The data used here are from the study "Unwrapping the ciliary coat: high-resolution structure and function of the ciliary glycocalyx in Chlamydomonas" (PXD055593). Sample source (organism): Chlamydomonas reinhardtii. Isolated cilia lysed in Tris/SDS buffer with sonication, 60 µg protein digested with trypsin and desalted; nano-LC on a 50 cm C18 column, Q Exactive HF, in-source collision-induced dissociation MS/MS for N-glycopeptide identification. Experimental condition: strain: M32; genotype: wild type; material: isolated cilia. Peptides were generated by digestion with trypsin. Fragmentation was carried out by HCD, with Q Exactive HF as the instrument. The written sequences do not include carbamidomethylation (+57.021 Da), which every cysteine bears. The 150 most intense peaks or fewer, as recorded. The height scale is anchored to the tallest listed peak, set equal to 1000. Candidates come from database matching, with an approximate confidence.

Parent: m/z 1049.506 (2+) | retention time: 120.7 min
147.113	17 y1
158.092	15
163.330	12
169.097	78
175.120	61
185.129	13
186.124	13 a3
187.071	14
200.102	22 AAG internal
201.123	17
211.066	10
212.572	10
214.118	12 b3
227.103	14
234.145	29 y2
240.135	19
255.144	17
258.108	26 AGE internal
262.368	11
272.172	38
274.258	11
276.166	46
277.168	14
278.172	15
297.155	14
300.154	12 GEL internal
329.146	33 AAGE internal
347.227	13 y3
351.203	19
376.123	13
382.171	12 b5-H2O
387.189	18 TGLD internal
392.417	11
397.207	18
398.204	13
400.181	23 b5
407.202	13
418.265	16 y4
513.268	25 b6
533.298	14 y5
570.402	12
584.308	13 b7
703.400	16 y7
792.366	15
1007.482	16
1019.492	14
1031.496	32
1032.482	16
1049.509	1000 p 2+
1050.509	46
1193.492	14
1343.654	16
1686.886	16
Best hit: AAAGELAASGSFGM[+15.9949]GTGLDALSK - good
Calculated monoisotopic mass: 2097.0048 Da; Matched intensity: 65%; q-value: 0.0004; Protein match: PF6 protein (CHLRE_10g434400v5, Q9ATK5); Location: 704-726; Taxon: Chlamydomonas reinhardtii